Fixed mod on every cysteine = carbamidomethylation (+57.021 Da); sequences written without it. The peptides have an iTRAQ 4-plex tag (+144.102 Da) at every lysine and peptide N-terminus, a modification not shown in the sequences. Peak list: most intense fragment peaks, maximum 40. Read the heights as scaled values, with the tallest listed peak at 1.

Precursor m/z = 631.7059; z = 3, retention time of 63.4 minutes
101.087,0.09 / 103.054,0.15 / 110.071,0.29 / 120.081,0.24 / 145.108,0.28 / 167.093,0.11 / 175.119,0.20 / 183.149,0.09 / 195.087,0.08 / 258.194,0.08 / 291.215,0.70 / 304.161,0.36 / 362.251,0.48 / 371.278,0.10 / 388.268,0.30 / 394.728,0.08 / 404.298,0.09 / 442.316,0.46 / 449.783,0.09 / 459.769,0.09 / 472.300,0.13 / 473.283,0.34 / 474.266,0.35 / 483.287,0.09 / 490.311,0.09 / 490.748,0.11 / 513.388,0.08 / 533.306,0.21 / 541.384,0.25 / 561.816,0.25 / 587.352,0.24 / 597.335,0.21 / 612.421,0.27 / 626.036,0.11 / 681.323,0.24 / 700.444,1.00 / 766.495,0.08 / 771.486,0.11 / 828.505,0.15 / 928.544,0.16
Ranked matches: {"ISEILLDHGAPIQAK": "99%"}
Molecular formula: C80[13C]6H145N21[15N]2O24
Backbone bonds with an ion: 10 of 14
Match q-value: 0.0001
Protein match: Ankyrin-1 (ANK1, P16157)
Precursor neutral mass: 1892.096 Da
What each peak is: 291.215 is y1 +K, 362.251 is y2 +A, 490.311 is y3 +Q, 771.486 is y6 +API, 828.505 is y7 +G, 483.287 is y8^2 +H, 258.194 is b1 +I, 474.266 is b3 +SE, 587.352 is b4 +I, 928.544 is b7 +LLD, 533.306 is b8^2 +H, 561.816 is b9^2 +G, 597.335 is b10^2 +A, 472.300 is y3-H2O, 473.283 is y3-NH3, 626.036 is precursor-NH3^3, 167.093 is internal HG-CO, 195.087 is internal HG, 110.071 is Imm-H, 145.108 is tag ion

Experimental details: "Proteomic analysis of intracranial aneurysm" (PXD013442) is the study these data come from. Sampled organism(s): Homo sapiens. Protease for the digest: trypsin. The fragmentation method was HCD, and the measurements were made on LTQ Orbitrap.